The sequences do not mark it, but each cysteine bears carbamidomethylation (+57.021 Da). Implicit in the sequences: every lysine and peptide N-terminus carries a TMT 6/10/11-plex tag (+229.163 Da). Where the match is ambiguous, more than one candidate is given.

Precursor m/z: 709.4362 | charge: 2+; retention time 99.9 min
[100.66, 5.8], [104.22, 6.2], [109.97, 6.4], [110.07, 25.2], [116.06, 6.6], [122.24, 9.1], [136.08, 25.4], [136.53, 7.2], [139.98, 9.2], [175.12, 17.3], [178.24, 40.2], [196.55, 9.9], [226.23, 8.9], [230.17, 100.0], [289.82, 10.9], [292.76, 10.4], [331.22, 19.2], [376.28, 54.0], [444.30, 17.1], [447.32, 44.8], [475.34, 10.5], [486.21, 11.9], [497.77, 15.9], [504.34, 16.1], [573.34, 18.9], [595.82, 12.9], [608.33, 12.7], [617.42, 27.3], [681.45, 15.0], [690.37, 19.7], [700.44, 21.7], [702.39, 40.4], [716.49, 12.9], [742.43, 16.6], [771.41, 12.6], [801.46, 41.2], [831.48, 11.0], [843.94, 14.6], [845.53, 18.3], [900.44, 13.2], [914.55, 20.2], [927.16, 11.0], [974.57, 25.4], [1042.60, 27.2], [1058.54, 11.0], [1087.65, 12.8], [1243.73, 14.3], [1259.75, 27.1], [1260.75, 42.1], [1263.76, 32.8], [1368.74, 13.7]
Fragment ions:
376.28	y1
504.34	y2
617.42	y3
716.49	y4
845.53	y5
974.57	y6
1087.65	y7
331.22	b1
444.30	b2
573.34	b3
702.39	b4
801.46	b5
914.55	b6
1042.60	b7
700.44	prec-18^2+
230.17	tag ion
Best hit: TIEEVLQK
ID confidence: secure, 99%
Mods: only the fixed ones | Formula: C58[13C]8H114N12[15N]2O19 | Mass error: -1.1 ppm | Intensity explained: 46% | Bonds covered: 7 of 7 | Protein's organism: Felis catus | Measured neutral mass: 1416.858 Da | Order not shown by the fragments: none

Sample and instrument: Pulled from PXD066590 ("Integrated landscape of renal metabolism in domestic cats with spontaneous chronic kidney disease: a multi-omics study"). Organism(s): Felis catus. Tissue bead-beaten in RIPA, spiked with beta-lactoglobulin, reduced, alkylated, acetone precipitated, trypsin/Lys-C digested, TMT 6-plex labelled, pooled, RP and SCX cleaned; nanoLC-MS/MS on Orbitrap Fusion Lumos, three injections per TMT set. The sample: material: kidney medulla. For digestion, trypsin was used. The peptides were measured on Orbitrap Fusion Lumos.